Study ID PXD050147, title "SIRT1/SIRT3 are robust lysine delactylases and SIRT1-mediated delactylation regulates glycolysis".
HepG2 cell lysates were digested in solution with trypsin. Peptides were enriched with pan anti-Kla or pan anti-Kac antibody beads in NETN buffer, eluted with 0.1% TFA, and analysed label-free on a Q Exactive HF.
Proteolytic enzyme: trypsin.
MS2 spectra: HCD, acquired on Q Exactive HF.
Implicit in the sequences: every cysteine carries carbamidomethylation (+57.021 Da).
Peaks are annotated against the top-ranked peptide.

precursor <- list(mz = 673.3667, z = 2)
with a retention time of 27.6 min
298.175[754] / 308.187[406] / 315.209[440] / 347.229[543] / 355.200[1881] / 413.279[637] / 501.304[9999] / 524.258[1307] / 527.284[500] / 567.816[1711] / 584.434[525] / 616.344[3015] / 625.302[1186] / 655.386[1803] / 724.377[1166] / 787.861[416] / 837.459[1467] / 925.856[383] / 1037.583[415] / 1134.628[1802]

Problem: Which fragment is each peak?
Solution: 524.258 (y4) | 625.302 (y5 +T) | 724.377 (y6 +V) | 837.459 (y7 +L) | 1037.583 (y8 +K(+72.02)) | 1134.628 (y9 +P) | 567.816 (y9(2+)) | 616.344 (y10(2+) +P) | 298.175 (internal VTP) | 413.279 (internal K(+72.02)LV)

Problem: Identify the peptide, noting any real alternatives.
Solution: NPPK(+72.02)LVTPHDR - 0.90